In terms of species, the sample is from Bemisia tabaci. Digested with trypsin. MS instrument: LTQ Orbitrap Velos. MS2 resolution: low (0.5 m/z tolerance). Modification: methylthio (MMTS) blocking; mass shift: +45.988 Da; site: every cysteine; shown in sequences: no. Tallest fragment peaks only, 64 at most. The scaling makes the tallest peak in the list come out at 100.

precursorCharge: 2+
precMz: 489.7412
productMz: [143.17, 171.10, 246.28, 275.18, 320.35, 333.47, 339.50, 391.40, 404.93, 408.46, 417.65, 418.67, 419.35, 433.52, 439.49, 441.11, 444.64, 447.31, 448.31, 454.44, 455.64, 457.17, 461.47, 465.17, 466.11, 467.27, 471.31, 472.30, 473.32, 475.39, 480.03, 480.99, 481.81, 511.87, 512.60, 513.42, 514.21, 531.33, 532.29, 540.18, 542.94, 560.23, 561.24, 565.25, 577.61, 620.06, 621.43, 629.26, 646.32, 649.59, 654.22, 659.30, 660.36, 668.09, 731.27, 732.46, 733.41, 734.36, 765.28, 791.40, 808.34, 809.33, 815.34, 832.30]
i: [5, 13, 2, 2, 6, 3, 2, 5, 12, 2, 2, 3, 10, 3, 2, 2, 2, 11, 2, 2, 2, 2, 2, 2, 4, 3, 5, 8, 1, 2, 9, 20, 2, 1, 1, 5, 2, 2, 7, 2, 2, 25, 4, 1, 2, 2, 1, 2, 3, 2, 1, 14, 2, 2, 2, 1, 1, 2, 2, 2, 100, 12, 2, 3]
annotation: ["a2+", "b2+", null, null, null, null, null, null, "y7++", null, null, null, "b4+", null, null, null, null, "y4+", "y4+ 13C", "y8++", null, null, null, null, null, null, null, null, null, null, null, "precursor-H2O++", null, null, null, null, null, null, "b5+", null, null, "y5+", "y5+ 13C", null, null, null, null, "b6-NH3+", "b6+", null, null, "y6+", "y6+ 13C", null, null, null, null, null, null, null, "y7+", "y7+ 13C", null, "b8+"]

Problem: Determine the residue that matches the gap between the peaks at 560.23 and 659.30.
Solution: The observed gap, 99.07, agrees with the residue mass of valine (V), 99.07.

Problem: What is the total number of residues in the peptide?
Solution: Residue count: 9.

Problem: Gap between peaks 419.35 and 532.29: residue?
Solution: The gap equals 112.94 and corresponds to leucine or isoleucine (L/I), which has a residue mass of 113.08.

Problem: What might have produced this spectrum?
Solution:
- AVCVLNGEK: 0.99